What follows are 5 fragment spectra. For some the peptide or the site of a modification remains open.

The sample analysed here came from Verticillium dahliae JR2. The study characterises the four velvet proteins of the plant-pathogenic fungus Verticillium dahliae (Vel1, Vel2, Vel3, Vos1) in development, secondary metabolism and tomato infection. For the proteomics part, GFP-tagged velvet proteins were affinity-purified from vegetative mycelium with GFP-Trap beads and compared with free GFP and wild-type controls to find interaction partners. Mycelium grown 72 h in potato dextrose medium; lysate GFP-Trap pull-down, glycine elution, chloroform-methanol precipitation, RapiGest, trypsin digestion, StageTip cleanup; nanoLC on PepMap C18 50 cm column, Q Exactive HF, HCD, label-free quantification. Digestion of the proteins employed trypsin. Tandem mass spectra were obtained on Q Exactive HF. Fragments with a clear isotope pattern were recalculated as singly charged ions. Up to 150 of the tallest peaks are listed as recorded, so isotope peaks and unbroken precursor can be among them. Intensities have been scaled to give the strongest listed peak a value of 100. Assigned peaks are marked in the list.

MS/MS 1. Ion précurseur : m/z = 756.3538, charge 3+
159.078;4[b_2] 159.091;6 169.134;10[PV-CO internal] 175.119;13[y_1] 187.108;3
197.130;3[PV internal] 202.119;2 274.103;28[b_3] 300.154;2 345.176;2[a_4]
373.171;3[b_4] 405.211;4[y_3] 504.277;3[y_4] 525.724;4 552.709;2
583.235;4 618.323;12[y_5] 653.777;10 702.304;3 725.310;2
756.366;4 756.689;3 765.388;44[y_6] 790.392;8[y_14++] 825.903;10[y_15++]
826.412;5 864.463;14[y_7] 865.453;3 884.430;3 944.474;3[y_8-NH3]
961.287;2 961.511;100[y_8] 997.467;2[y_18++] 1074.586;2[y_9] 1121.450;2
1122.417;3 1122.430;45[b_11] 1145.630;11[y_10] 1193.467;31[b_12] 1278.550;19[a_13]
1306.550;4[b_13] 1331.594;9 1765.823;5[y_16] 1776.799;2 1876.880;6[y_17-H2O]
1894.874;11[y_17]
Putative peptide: TGDVEDAPALDALPVFNVTER and a calcium ion in place of two protons (+37.947 Da), position not fixed by the fragments (fairly confident)

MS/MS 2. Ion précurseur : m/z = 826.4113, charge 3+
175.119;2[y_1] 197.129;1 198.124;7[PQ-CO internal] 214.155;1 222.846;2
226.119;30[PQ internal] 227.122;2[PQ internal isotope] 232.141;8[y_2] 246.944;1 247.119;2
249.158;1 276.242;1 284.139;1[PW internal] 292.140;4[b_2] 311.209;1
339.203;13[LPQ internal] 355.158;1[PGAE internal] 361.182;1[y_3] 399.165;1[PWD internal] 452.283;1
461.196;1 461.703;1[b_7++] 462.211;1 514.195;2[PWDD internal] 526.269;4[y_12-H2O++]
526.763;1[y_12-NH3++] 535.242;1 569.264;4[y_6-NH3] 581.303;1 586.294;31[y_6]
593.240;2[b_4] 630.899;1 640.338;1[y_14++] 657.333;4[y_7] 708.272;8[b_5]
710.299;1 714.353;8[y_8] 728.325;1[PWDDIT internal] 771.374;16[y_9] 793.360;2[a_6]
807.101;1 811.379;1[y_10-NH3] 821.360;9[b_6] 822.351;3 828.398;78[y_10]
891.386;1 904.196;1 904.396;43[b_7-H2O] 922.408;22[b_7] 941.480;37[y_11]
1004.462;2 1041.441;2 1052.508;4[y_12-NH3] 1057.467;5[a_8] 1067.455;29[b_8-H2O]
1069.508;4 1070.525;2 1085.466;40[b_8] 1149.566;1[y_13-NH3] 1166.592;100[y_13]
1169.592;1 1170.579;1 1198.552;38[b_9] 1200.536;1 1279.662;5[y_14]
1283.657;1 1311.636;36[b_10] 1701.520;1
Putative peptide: H(+57.02)PWDDITYILPQLGGGAPGAEGR (tentative); else (+57.02)-HPWDDITYILPQLGGGAPGAEGR (doubtful)

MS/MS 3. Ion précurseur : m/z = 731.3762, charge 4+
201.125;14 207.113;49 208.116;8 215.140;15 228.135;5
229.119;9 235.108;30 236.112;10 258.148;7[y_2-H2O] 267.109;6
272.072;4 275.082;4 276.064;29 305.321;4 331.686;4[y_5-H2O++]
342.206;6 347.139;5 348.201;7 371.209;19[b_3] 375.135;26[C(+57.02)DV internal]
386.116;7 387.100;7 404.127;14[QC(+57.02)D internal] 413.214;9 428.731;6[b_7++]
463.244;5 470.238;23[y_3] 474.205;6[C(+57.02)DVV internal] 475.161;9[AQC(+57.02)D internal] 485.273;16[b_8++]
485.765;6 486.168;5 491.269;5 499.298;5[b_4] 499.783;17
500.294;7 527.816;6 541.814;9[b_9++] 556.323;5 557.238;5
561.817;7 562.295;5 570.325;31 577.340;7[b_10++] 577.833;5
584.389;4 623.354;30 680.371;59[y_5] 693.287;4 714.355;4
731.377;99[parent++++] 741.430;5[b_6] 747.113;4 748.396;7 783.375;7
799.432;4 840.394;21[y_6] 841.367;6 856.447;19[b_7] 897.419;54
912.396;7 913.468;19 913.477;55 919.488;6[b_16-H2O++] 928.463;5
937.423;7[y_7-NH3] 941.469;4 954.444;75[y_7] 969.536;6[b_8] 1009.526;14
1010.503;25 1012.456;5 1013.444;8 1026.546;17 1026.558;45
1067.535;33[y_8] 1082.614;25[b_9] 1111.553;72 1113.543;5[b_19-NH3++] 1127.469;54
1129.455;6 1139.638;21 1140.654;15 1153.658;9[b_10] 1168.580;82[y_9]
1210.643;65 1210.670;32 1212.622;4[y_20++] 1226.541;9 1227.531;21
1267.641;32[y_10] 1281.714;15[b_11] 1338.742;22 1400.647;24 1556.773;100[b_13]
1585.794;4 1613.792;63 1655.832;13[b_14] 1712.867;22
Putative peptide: RVDKLEDLLAQC(+57.02)DVVTINC(+57.02)PLH(+57.02)EK (leaning)

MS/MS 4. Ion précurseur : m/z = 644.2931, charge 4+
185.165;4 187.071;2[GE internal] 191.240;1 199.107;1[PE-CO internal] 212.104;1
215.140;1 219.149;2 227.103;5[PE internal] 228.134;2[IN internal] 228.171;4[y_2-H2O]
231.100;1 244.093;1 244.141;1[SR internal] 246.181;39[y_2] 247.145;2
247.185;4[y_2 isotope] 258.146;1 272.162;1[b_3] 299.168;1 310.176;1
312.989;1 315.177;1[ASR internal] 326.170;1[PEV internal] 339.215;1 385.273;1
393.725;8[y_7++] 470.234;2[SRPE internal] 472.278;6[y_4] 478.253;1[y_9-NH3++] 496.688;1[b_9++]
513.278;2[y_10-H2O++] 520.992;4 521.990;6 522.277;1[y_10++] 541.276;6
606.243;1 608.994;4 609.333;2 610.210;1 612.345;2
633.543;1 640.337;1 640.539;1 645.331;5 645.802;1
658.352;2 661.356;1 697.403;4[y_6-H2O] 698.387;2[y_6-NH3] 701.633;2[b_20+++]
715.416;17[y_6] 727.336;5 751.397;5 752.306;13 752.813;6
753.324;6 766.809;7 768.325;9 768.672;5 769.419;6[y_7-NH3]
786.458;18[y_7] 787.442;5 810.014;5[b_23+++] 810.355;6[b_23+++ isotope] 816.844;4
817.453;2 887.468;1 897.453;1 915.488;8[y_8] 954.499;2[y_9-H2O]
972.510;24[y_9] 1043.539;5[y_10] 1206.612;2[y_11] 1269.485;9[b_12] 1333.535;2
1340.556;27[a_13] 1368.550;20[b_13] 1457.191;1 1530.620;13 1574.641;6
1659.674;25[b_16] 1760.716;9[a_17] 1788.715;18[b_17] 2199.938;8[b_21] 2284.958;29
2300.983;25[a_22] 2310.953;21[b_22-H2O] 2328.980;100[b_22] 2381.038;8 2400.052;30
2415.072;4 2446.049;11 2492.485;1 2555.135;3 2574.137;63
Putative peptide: SAINETHSNYGGVYAGEASRPEVK plus a calcium ion in place of two protons (+37.947 Da), site not determined (fairly confident)

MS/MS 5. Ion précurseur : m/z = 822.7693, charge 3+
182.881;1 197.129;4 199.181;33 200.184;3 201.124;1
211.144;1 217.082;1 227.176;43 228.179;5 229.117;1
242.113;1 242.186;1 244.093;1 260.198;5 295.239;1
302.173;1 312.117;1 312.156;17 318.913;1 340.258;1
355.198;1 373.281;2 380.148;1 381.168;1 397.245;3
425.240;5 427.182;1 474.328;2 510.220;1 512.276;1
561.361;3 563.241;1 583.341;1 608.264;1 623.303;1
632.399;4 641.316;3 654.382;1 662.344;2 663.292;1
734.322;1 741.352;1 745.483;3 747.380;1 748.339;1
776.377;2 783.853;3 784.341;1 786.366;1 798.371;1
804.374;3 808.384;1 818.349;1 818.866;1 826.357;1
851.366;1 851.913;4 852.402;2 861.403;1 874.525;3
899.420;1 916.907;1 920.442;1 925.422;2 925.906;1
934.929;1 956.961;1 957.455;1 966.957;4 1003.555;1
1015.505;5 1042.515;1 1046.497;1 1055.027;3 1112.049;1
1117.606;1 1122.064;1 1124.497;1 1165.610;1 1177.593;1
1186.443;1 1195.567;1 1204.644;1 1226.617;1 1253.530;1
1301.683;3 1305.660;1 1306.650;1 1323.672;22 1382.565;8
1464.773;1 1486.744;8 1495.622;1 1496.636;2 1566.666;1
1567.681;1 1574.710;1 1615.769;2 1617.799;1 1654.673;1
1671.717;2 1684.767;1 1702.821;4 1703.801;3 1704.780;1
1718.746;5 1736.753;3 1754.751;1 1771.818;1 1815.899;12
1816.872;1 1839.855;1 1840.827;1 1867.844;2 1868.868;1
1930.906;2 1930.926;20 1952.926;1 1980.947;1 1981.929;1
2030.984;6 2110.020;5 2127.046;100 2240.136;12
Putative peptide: unassigned